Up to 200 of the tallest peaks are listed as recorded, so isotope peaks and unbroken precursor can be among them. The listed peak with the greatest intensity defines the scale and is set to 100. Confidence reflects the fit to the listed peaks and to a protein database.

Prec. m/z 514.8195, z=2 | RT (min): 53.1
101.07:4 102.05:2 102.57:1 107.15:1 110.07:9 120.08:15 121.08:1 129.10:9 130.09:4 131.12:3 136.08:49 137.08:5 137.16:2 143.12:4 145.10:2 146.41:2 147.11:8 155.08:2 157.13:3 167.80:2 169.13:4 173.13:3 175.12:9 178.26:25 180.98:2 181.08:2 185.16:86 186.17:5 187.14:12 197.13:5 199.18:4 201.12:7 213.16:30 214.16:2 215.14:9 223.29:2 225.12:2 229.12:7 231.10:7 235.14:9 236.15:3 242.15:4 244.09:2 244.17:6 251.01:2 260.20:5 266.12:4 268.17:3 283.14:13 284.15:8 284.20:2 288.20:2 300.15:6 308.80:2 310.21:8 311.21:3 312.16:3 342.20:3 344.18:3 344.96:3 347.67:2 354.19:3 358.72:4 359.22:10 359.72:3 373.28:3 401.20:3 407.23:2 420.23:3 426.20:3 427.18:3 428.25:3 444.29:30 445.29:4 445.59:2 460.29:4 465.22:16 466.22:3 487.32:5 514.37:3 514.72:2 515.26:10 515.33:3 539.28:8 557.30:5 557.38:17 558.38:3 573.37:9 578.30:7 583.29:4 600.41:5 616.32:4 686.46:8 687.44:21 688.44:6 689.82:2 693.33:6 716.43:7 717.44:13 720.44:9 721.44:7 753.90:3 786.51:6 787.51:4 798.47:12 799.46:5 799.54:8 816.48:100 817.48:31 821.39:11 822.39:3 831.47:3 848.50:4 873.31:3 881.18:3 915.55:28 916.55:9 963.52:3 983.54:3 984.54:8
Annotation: y1+ +K at 147.11; y2+ +L at 260.20; y3+ +L at 373.28; y4+ +N at 487.32; y4++ at 244.17; y5+ +L at 600.41; y6+ +S at 687.44; y7+ +E at 816.48; y8+ +V at 915.55; b2+ +IV at 213.16; b3+ +E at 342.20; y1-H2O+ at 129.10; y1-NH3+ at 130.09; y7-H2O+ at 798.47; a2+ at 185.16; internal SLNL at 428.25; immonium E at 102.05; a2+ M+1 at 186.17; b2+ M+1 at 214.16; y6+ M+1 at 688.44; y7+ M+1 at 817.48; y8+ M+1 at 916.55
Likeliest peptide: IVESLNLLK
Estimated probability: 0.99
Calculated mass: 1027.6277 Da | Cleavages seen: 8 of 8 | Source protein: Dynamin-like GTPase OPA1, mitochondrial (OPA1, A0A8I5NBQ2) | Neutral mass: 1027.624 Da
Likely interfering peptide: TEIIILATR/2 at m/z 515.32, with y1+ at 175.12; b2+ at 231.10; b3+ at 344.18; y4+ at 460.29; y5+ at 573.37; y6+ at 686.46; y7+ at 799.54

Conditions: Experimental condition: organism: Papio (baboon). The sample was digested using trypsin. MS2 spectra: HCD, acquired on Orbitrap Fusion Lumos.